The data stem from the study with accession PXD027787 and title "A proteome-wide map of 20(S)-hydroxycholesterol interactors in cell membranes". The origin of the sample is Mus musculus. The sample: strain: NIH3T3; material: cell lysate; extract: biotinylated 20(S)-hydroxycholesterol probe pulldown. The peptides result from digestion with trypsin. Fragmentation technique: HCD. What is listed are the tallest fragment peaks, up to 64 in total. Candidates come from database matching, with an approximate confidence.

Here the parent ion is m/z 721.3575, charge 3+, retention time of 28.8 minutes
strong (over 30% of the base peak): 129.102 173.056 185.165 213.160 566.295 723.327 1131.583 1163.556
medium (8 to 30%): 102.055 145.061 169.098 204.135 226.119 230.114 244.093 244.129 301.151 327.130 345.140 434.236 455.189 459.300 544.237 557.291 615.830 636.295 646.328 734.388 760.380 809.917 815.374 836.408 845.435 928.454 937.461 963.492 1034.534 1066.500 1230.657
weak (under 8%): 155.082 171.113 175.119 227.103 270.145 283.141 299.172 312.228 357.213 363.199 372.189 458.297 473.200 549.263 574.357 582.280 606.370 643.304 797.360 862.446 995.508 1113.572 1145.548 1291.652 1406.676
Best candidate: (carb)-EATQAVLDKPETLSSDASTR
Chance of being right: 0.90
Chemical formula: C88H148N26O37
Mass error: +0.4 ppm
Share of listed intensity explained: 61%
Bonds covered: 18 of 19
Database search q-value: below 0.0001
From protein: Very long-chain specific acyl-CoA dehydrogenase, mitochondrial (Acadvl, P50544)
Protein's organism: Mus musculus
Measured neutral mass: 2161.051 Da
Annotation:
y11: 1163.556
int(VL): 213.160
y7: 723.327
int(VL-28): 185.165
b1: 173.056
b5: 544.237
y4: 434.236
b2: 244.093
int(DK): 244.129
y6: 636.295
b3-18: 327.130
a1: 145.061
y9: 937.461
int(TQ): 230.114
y12^2: 646.328
int(ATQ): 301.151
y16^2: 845.435
y8: 836.408
b3: 345.140
Imm-E: 102.055
y15^2: 809.917
b4-18: 455.189
y14^2: 760.380
y10: 1066.500
y13: 1406.676
y5: 549.263
y11^2: 582.280
y1: 175.119
int(ATQ-18): 283.141
y11-18: 1145.548
int(PE): 227.103
b4: 473.200
y19^2: 995.508
int(QAV): 299.172
y12: 1291.652
int(LDK): 357.213
int(AV): 171.113
y3: 363.199
int(ATQA): 372.189
b6: 643.304